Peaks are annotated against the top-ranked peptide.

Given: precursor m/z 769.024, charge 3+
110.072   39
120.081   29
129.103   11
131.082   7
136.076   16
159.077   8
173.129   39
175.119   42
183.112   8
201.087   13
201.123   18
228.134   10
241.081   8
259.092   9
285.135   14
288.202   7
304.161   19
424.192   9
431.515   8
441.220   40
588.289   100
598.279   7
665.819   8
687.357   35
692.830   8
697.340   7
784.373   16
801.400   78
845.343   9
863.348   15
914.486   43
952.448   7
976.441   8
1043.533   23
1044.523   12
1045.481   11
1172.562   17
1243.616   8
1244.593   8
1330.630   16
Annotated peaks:
175.119	y1
304.161	y2
441.220	y3
588.289	y4
687.357	y5
801.400	y6
914.486	y7
1043.533	y8
1172.562	y9
1243.616	y10
1330.630	y11
665.819	y11++
424.192	y3-NH3
784.373	y6-NH3
131.082	internal SA-CO
159.077	internal SA
173.129	internal LS-CO
183.112	internal LS-H2O
201.087	internal AE
201.123	internal LS
228.134	internal LN
241.081	internal EE-H2O
259.092	internal EE
285.135	internal FH
110.072	immonium H
120.081	immonium F
136.076	immonium Y
Candidates, best first:
- (carb)-VMAHGC(cam)YLSAEELNVFHER (0.99)
Formula: C99H149N29O31S2; Protein: Guanine deaminase (GDA, Q9Y2T3); Protein positions: 276-294; Protein's organism: Homo sapiens; Residues whose order the peaks leave open: V1-L8

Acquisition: Species of origin: Homo sapiens. The fragmentation method was HCD.